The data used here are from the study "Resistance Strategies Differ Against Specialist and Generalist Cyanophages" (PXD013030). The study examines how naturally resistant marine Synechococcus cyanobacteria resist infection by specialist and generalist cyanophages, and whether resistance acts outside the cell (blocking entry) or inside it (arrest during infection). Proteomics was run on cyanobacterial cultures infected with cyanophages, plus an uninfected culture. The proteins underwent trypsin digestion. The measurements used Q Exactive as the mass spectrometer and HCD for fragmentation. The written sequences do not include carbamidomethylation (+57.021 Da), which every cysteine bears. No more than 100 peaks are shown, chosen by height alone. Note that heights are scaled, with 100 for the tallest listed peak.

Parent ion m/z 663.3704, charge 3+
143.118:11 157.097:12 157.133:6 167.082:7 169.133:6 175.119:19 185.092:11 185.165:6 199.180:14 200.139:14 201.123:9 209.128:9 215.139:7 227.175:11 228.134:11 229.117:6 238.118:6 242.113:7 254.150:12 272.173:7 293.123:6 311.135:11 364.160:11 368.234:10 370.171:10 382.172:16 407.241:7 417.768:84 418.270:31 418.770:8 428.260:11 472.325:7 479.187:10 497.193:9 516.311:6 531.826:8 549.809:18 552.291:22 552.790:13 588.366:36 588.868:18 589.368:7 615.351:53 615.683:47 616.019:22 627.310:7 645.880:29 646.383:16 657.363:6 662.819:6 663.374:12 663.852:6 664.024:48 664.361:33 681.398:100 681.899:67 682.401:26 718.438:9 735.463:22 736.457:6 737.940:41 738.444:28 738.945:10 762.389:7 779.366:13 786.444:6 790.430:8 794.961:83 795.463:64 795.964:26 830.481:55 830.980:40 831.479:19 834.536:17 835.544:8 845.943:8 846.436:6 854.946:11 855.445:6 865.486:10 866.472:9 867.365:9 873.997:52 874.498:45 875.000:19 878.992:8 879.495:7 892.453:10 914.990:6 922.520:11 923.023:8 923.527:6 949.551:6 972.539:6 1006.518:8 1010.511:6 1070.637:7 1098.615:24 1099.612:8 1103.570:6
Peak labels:
175.119 y1
272.173 y2
735.463 y6
368.234 y6²⁺
834.536 y7
417.768 y7²⁺
949.551 y8
531.826 y9²⁺
588.366 y10²⁺
645.880 y11²⁺
681.398 y12²⁺
737.940 y13²⁺
794.961 y14²⁺
830.481 y15²⁺
873.997 y16²⁺
922.520 y17²⁺
615.351 y17³⁺
242.113 b3
627.310 b7
718.438 y6-NH3
786.444 y14-NH3²⁺
865.486 y16-NH3²⁺
311.135 b4-H2O
382.172 b5-H2O
657.363 precursor-H2O³⁺
157.097 int PS-CO
167.082 int PS-H2O
185.092 int PS
199.180 int II-CO
200.139 int NI-CO
201.123 int DI-CO
227.175 int II
228.134 int NI
229.117 int DI
370.171 int PSAN
418.270 y7²⁺ 13C
418.770 y7²⁺ 13C2
588.868 y10²⁺ 13C
589.368 y10²⁺ 13C2
615.683 y17³⁺ 13C
616.019 y17³⁺ 13C2
646.383 y11²⁺ 13C
681.899 y12²⁺ 13C
682.401 y12²⁺ 13C2
738.444 y13²⁺ 13C
738.945 y13²⁺ 13C2
795.463 y14²⁺ 13C
795.964 y14²⁺ 13C2
830.980 y15²⁺ 13C
831.479 y15²⁺ 13C2
835.544 y7 13C
874.498 y16²⁺ 13C
875.000 y16²⁺ 13C2
923.023 y17²⁺ 13C
923.527 y17²⁺ 13C2
Proposed sequence: SGPSANIADIIDVPLPRPR
Estimated probability: 0.99
PTMs: none
Elemental formula: C87H146N26O27
Monoisotopic mass: 1987.0851 Da
Precursor mass error: +2.2 ppm
Intensity explained: 74%
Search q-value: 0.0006
Measured neutral mass: 1987.089 Da
Specificity: one end was not made by the enzyme